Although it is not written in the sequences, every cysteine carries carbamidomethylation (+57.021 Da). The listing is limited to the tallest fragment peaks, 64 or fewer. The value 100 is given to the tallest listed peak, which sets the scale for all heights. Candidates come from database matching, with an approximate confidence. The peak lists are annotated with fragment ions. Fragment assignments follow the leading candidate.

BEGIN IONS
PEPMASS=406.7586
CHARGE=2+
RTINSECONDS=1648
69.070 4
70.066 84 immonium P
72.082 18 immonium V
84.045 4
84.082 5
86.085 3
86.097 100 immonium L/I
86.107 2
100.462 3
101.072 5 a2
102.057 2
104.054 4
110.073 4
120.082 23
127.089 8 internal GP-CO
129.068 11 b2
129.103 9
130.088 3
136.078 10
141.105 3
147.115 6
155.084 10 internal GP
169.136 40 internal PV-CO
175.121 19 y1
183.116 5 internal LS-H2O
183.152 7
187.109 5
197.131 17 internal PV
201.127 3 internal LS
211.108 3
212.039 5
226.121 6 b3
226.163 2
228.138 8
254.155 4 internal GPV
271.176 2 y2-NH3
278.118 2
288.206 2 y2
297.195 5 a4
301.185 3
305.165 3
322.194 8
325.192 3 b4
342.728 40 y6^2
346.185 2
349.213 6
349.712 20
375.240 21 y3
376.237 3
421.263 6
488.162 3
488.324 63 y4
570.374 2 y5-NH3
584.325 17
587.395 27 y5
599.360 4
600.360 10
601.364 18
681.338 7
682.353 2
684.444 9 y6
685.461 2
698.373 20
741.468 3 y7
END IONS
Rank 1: AGPVLSIR (confidence 0.99)
Modifications: none; Mass error: +13.6 ppm; Bonds covered: 7 of 7; From protein: Polyadenylate-binding protein 4 (PABPC4, Q13310); Taxon: Homo sapiens

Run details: Sample source (organism): Homo sapiens. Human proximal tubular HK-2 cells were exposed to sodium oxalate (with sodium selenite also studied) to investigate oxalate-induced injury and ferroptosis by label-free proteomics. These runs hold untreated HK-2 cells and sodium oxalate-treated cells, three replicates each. Sample details: strain: HK-2; material: cells. Proteins were subjected to digestion with trypsin. MS instrument: Q Exactive | fragmentation: HCD.